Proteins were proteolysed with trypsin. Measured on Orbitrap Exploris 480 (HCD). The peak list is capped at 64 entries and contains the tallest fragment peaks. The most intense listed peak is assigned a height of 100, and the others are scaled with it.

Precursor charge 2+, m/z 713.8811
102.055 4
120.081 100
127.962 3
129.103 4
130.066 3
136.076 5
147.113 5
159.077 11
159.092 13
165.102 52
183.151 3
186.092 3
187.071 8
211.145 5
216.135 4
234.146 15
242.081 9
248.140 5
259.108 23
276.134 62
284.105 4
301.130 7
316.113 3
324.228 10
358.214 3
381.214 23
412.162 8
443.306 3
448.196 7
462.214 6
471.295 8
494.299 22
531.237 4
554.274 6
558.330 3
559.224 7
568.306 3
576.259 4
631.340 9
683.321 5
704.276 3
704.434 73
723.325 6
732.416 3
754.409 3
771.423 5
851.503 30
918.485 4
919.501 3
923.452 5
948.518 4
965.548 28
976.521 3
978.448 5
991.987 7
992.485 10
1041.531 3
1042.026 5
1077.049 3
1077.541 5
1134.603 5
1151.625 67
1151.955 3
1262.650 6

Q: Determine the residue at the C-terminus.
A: Lysine, K.

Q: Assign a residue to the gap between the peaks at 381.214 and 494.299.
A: The distance between the peaks is 113.085, which fits the residue mass of leucine or isoleucine (L/I), 113.084.

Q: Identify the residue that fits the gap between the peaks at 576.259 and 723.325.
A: Taking the difference yields 147.066, in agreement with phenylalanine (F), residue mass 147.068.

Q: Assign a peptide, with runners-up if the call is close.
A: FQWNFPILFSK
Chance of being right: 99%
Close rivals: nothing close

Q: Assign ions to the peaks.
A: 147.113 y1+; 234.146 y2+; 381.214 y3+; 494.299 y4+; 704.434 y6+; 851.503 y7+; 965.548 y8+; 1151.625 y9+; 276.134 b2+; 462.214 b3+; 576.259 b4+; 723.325 b5+; 129.103 y1-H2O+; 216.135 y2-H2O+; 948.518 y8-NH3+; 1134.603 y9-NH3+; 631.340 y10-H2O++; 259.108 b2-NH3+; 248.140 a2+; 183.151 int(PI-CO); 211.145 int(PI); 301.130 int(WN); 324.228 int(PIL); 358.214 int(FPI); 448.196 int(WNF); 471.295 int(FPIL); 558.330 int(PILFS); 120.081 imm F; 159.092 imm W

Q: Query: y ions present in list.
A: y1, y2, y3, y4, y6, y7, y8 and y9.

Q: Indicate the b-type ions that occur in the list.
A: b2, b3, b4 and b5.

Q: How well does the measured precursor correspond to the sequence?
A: Computed m/z 713.8795, giving +2.2 ppm error.